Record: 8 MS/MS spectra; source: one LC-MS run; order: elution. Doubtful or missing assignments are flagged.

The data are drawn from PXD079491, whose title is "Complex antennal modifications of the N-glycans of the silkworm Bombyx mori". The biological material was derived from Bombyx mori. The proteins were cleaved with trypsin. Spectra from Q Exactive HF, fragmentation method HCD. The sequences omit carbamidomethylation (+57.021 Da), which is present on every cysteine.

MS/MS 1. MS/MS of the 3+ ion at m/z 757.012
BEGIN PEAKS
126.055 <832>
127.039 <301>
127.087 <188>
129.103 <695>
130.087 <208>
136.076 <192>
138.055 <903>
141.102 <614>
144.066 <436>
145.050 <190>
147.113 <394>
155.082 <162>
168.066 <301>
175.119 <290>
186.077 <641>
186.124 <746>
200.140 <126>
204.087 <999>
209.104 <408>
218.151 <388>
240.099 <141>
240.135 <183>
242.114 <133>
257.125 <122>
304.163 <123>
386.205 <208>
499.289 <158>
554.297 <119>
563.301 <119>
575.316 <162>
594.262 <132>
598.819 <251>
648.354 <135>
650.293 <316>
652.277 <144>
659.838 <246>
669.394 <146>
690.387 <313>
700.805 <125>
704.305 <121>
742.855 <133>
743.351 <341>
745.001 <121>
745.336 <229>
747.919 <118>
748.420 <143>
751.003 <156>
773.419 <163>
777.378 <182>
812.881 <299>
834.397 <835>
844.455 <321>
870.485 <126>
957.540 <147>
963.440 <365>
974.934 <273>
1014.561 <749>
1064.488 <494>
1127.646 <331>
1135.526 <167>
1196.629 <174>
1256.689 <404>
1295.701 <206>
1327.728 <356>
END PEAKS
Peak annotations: y(1) +R 175.12, y(2) +E 304.16, y(5) +TAV 575.32, y(7) +SD 777.38, y(8) +G 834.40, y(9) +E 963.44, y(10) +T 1064.49, y(11) +A 1135.53, b(2) +QQ 257.13, y(3)-NH3 386.21, b(2)-NH3 240.10, precursor-H2O(3+) 751.00
Interpretation: QQTTTEGETGTATEGSDTAVER (fairly high, 90%)

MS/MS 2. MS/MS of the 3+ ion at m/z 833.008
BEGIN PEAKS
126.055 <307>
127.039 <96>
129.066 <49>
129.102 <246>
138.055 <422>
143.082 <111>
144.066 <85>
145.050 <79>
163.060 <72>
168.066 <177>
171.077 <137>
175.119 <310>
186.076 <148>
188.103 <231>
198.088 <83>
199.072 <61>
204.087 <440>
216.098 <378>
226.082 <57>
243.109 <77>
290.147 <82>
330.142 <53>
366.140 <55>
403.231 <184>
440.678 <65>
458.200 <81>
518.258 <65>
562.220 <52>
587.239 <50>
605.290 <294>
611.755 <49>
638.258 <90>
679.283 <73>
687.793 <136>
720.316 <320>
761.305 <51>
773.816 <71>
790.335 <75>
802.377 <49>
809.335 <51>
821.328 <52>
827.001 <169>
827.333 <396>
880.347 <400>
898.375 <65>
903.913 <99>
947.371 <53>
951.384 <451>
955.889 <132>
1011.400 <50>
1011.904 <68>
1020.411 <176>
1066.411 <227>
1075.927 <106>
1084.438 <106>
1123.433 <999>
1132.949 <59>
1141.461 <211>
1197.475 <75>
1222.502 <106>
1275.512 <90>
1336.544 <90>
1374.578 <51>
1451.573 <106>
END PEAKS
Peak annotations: y(1) +R 175.12, y(2) +D 290.15, y(3) +I 403.23, y(4) +D 518.26, y(5) +S 605.29, y(6) +D 720.32, y(7) +C 880.35, y(7)(2+) 440.68, y(8) +A 951.38, y(9) +D 1066.41, y(10) +G 1123.43, y(10)(2+) 562.22, y(11) +V 1222.50, y(11)(2+) 611.76, y(12) +N 1336.54, y(13) +D 1451.57, y(14)(2+) +K 790.34, y(16)(2+) +TD 898.38, y(17)(2+) +D 955.89, y(18)(2+) +E 1020.41, y(19)(2+) +Q 1084.44, y(20)(2+) +N 1141.46, y(20)(3+) 761.31, b(2) +NT 216.10, b(3) +N 330.14, b(4) +Q 458.20, b(5) +E 587.24, b(11) 1275.51, b(11)(2+) 638.26, b(12) +V 1374.58, b(12)(2+) 687.79, b(14)(2+) +GD 773.82, b(15)(2+) +A 809.34, y(17)-NH3(2+) 947.37, y(18)-H2O(2+) 1011.40, y(18)-NH3(2+) 1011.90, y(19)-NH3(2+) 1075.93, y(20)-NH3(2+) 1132.95, b(2)-H2O 198.09, b(2)-NH3 199.07, b(12)-NH3(2+) 679.28, a(2) 188.10, precursor-H2O(3+) 827.00, precursor-NH3(3+) 827.33, int NQ 243.11
Interpretation: NTNQEDTDKDNVGDACDSDIDR (high, 99%)

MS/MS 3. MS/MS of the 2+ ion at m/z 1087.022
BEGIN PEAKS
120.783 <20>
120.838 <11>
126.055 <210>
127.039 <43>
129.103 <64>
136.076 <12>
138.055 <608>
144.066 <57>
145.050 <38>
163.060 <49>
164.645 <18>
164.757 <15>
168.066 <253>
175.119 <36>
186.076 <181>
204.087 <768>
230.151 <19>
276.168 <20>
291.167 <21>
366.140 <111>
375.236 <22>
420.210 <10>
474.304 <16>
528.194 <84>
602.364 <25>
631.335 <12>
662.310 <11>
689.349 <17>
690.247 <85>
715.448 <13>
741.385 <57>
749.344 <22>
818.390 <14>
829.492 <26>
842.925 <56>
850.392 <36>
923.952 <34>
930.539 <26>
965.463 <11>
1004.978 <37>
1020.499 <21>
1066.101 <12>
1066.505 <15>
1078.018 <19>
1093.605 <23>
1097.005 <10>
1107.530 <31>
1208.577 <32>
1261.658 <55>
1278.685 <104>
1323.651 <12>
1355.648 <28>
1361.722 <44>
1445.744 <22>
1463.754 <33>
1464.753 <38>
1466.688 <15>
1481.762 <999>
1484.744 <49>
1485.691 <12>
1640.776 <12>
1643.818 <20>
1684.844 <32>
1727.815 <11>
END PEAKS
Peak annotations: y(3) +SGK 291.17, y(4) +E 420.21, y(6) +NQ 662.31, y(7) +S 749.34, y(8) +T 850.39, y(10) +GI 1020.50, y(11) +S 1107.53, y(12) +T 1208.58, y(13) +F 1355.65, y(16) +GVE 1640.78, y(17) +S 1727.82, b(2) +TK 230.15, b(7) 689.35, b(8) +E 818.39, b(9) +F 965.46, b(10) +T 1066.51, b(13) +SGI 1323.65, y(1)-H2O 129.10, y(14)-H2O 1466.69, precursor-H2O(2+) 1078.02
Interpretation: TKSESGVEFTSGITSNQESGK (fairly high, 90%)

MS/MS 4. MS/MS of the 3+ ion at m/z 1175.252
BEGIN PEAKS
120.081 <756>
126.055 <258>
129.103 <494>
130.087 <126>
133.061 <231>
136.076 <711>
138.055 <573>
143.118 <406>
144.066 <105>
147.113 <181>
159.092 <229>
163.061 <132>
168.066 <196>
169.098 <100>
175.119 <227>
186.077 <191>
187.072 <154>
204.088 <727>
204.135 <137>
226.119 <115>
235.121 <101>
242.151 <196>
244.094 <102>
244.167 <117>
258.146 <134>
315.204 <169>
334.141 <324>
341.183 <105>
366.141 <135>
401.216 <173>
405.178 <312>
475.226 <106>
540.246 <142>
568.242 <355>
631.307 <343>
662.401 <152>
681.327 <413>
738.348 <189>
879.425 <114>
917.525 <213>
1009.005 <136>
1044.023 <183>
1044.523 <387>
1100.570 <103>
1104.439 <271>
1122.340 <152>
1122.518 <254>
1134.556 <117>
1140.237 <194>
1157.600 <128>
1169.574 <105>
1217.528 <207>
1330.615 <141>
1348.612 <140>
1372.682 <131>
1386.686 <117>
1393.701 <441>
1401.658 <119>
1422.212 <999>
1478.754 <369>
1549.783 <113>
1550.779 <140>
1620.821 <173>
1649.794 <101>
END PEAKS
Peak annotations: y(3) +PKA 315.20, y(6) +PHI 662.40, y(9) +PSA 917.53, y(15) 1549.78, y(16) +A 1620.82, y(27)(2+) 1393.70, y(28)(2+) +G 1422.21, y(29)(2+) +I 1478.75, b(2) +GE 187.07, b(3) +F 334.14, b(4) +A 405.18, b(5) +Y 568.24, b(6) +I 681.33, b(7) +G 738.35, a(5) 540.25, precursor-NH3(3+) 1169.57, int EGG 244.09, int GVT 258.15, imm(F) 120.08, imm(Y) 136.08, y(15)+i 1550.78
Interpretation: GEFAYIGPDGVTYAVTYVANEGGFQPSAPHIPKA (fairly high, 90%)

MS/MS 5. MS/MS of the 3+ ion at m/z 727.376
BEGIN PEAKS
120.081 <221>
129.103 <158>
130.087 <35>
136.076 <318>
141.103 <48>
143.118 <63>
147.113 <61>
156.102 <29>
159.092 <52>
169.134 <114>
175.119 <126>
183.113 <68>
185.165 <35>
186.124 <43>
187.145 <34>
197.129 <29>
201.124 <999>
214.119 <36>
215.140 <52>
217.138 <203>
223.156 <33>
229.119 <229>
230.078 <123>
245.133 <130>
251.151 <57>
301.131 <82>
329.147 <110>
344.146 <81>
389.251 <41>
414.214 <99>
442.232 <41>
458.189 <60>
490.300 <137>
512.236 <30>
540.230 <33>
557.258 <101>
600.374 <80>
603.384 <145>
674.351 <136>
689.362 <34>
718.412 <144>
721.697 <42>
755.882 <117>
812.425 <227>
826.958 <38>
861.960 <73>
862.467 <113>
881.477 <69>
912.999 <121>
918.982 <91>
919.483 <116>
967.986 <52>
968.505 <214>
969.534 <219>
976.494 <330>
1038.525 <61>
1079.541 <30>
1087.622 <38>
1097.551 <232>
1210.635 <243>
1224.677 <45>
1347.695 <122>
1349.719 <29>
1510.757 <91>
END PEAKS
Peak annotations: y(1) +R 175.12, y(3) +TI 389.25, y(4) +T 490.30, y(5) +I 603.38, y(6) +D 718.41, y(7) +Y 881.48, y(8) +S 968.51, y(9) +E 1097.55, y(10) +L 1210.64, y(11) +H 1347.70, y(11)(2+) 674.35, y(12) +Y 1510.76, y(12)(2+) 755.88, y(13)(2+) +I 812.43, y(14)(2+) +V 861.96, y(15)(2+) +N 918.98, y(16)(2+) +D 976.49, b(2) +DL 229.12, b(3) +D 344.15, b(4) +N 458.19, b(5) +V 557.26, y(3)-H2O(2+) 186.12, y(9)-H2O 1079.54, y(16)-NH3(2+) 967.99, b(5)-NH3 540.23, a(2) 201.12, precursor-NH3(3+) 721.70, int IT-CO 187.15, int IT-H2O 197.13, int NV 214.12, int IT 215.14, int HL-CO 223.16, int DN 230.08, int HL 251.15, int YH 301.13, int DNV 329.15, int IYH 414.21, int LDNV 442.23, imm(Y) 136.08, y(14)(2+)+i 862.47, y(15)(2+)+i 919.48
Interpretation: DLDNVIYHLESYDITTIR (high, 99%)

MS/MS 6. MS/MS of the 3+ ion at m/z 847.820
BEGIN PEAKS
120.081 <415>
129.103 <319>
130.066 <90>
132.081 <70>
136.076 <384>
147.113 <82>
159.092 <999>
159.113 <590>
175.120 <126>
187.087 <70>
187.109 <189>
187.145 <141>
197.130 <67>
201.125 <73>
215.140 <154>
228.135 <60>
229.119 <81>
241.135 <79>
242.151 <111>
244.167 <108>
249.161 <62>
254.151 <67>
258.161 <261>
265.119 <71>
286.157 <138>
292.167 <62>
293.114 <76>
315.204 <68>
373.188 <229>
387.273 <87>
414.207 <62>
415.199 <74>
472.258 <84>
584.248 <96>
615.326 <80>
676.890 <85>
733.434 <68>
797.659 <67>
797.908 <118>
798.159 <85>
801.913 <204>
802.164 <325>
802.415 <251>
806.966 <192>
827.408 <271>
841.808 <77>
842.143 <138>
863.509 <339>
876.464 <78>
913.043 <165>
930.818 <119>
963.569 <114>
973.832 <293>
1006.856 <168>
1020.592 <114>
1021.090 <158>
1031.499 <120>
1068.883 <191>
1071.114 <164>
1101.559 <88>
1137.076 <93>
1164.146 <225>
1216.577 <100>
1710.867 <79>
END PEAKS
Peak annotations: y(1) +R 175.12, y(3) +VL 387.27, y(12)(2+) 676.89, y(13)(2+) +I 733.43, y(14)(2+) +F 806.97, y(15)(2+) +I 863.51, y(16)(2+) +V 913.04, y(17)(2+) +T 963.57, y(18)(2+) +N 1020.59, y(19)(2+) +T 1071.11, y(21)(2+) +GE 1164.15, b(2) +LT 215.14, b(2)-H2O 197.13, b(3)-H2O 254.15, a(2) 187.15, a(3) 244.17, precursor-H2O(3+) 841.81, precursor-NH3(3+) 842.14, int IGA 242.15, imm(F) 120.08, y(18)(2+)+i 1021.09
Interpretation: LTGETNTVIFIGANLLERPDVLR (high, 99%)
Apparently also in the isolation window: SVWVEYIQLAAEYKPAVNLGQGFPDYHAPK (4+), giving y(1) 147.11, b(2) 187.11, y(3) 315.20, b(3) 373.19, b(4) 472.26, y(5) 615.33, y(7) 827.41, y(9) 1031.50, y(11) 1216.58, y(16) 1710.87

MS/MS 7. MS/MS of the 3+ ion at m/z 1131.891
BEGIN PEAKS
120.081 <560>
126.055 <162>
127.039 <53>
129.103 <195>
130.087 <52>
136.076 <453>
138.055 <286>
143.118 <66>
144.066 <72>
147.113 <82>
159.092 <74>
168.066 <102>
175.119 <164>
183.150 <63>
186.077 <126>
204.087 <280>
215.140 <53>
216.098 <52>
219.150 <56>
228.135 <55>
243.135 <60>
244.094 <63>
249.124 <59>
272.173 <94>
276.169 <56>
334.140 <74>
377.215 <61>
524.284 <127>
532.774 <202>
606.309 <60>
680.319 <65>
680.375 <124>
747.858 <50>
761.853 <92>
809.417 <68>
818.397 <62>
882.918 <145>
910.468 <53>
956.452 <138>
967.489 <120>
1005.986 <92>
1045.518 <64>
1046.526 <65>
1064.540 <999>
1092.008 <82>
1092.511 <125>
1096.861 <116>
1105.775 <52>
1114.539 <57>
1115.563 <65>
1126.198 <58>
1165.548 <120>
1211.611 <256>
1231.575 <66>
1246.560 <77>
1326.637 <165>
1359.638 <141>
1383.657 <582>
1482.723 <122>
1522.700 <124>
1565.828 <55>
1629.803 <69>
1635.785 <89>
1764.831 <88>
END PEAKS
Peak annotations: y(1) +R 175.12, y(2) +T 276.17, y(3) +T 377.22, y(4) +F 524.28, y(6) +GV 680.38, y(7) +E 809.42, y(8) +T 910.47, y(9) +G 967.49, y(10) +P 1064.54, y(10)(2+) 532.77, y(11) +F 1211.61, y(11)(2+) 606.31, y(12) +D 1326.64, y(13) +G 1383.66, y(14) +V 1482.72, y(15) +F 1629.80, b(3) +FAD 334.14, b(9) 1045.52, b(11) +GE 1231.58, b(12) +Q 1359.64, b(12)(2+) 680.32, b(13) +Y 1522.70, b(13)(2+) 761.85, b(14) +I 1635.79, b(14)(2+) 818.40, b(15) +E 1764.83, b(15)(2+) 882.92, b(16)(2+) +F 956.45, b(17)(2+) +V 1005.99, b(19)(2+) +GD 1092.01, b(20)(2+) +F 1165.55, y(10)-H2O 1046.53, precursor-NH3(3+) 1126.20, int IE-CO 215.14, int TN 216.10, int IE 243.14, int FT 249.12, imm(F) 120.08, imm(Y) 136.08, b(19)(2+)+i 1092.51
Interpretation: FADFTNVLHGEQYIEFVGDFPGTEGVFTTR (high, 99%)

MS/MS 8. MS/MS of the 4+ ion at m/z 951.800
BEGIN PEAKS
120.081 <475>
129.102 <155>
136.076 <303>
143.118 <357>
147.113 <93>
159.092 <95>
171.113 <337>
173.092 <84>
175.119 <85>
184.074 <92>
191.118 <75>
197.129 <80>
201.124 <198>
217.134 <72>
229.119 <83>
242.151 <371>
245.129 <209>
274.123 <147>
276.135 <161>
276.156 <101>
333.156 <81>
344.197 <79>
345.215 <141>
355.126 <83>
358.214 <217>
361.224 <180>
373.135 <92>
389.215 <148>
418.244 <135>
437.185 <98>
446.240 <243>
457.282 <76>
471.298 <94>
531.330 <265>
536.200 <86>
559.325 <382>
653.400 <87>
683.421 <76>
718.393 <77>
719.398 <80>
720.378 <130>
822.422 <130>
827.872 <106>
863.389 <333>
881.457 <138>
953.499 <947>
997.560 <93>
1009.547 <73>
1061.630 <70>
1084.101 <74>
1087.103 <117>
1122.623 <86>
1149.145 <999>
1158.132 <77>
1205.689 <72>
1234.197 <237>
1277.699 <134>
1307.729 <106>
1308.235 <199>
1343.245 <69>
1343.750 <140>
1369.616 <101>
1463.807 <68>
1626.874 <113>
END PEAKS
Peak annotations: y(1) +K 147.11, y(3) +PT 345.22, y(1)-H2O 129.10, a(2) 173.09, imm(F) 120.08, imm(Y) 136.08
Interpretation: AEYIVLLTTILFLAAGVFYGLYFRTIQSVPVPTK (low, 40%); else LAGIVLIVVGFFLVMLPDNWPDYIMRLLRWSR with an M+1 precursor (very low, 20%); else none of these (low, 40%)
Different peptides fit this precursor.